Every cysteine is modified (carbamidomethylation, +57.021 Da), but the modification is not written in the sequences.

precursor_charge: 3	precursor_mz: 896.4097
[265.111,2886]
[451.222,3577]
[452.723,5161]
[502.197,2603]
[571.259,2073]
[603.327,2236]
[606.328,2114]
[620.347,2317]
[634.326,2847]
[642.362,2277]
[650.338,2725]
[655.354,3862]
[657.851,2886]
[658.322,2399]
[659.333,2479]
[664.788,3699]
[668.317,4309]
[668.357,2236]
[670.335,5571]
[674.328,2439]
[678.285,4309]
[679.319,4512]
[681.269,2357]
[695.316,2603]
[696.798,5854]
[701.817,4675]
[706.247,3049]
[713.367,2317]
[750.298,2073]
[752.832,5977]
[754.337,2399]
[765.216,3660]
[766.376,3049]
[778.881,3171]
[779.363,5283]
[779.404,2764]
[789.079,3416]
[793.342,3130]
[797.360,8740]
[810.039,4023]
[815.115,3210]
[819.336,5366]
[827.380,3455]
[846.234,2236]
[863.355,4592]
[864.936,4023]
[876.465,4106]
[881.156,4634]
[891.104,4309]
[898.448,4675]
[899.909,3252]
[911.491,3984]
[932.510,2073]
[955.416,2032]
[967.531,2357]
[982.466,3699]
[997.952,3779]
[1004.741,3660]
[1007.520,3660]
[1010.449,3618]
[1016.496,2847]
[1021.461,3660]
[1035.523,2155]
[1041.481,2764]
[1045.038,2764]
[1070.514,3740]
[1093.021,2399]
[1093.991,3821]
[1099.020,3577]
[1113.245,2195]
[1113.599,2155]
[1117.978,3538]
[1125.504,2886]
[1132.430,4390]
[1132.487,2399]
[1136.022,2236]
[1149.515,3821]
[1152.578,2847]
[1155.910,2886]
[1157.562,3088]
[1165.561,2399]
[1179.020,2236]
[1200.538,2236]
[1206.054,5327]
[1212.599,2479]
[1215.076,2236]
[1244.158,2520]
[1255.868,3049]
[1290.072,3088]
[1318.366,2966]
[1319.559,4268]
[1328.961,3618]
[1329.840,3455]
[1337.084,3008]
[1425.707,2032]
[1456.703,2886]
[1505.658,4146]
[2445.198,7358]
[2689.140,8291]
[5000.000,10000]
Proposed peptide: M[+15.9949]VHNGIEYGDMQLICEIYNIMK - 0.90
Modifications: oxidation on M1; Formula: C116H183N29O36S4; Error: -7.1 ppm; Share of listed intensity explained: 11%; Bond coverage: 6 of 21; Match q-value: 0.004; Precursor neutral mass: 2686.207 Da
Fragment matches:
1070.514: y8
668.317: b6
797.360: b7
1132.487: b10
752.832: b13(2+)
1010.449: b17(2+)
1165.561: y9-H2O
827.380: y13-NH3(2+)
779.363: b7-H2O

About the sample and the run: The sample analysed here came from Adineta vaga. Recorded for this sample: material: whole animal soluble protein extract. The digesting enzyme was trypsin. Which instrument? timsTOF Pro.